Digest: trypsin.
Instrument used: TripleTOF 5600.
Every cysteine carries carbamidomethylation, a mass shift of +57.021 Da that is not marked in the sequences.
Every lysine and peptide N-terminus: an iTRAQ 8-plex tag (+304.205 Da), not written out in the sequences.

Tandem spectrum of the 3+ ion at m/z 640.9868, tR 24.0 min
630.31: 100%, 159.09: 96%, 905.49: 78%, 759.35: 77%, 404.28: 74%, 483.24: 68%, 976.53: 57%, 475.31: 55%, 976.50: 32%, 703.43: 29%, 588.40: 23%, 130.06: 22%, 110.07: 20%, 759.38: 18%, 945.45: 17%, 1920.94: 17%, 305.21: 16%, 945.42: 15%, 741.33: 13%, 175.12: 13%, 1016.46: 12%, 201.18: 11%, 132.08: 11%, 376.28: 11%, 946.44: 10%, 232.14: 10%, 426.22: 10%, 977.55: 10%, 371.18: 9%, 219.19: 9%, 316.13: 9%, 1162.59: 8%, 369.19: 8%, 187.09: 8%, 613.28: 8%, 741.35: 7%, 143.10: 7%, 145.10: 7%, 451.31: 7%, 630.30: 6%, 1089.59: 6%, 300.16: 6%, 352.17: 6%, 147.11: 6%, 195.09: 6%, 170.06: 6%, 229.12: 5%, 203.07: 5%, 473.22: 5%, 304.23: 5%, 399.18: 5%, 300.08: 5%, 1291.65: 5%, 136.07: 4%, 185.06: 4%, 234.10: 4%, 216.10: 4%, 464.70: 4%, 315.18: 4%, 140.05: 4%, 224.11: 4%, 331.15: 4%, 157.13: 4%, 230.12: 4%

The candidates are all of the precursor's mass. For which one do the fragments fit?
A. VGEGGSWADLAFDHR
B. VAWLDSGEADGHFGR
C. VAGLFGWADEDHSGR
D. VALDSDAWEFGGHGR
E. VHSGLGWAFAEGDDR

Answer: D (VALDSDAWEFGGHGR).

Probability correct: 99%
Ion assignments: immonium H (110.07), immonium W (159.09), y1 (175.12), int(DS-H2O) (185.06), int(GH) (195.09), int(DS) (203.07), int(LD) (229.12), y2 (232.14), int(ALD) (300.16), tag ion (305.21), int(WE) (316.13), y3-NH3 (352.17), y3 (369.19), a1 (376.28), int(FGGH) (399.18), b1 (404.28), y4 (426.22), y8-NH3++ (464.70), y8++ (473.22), b2 (475.31), y5 (483.24), b3 (588.40), y6-NH3 (613.28), y6 (630.31), b4 (703.43), y7-H2O (741.35), y7 (759.35), b6 (905.49), y8 (945.42), b7 (976.53), y9 (1016.46), b8 (1162.59), b9 (1291.65), p (1920.94)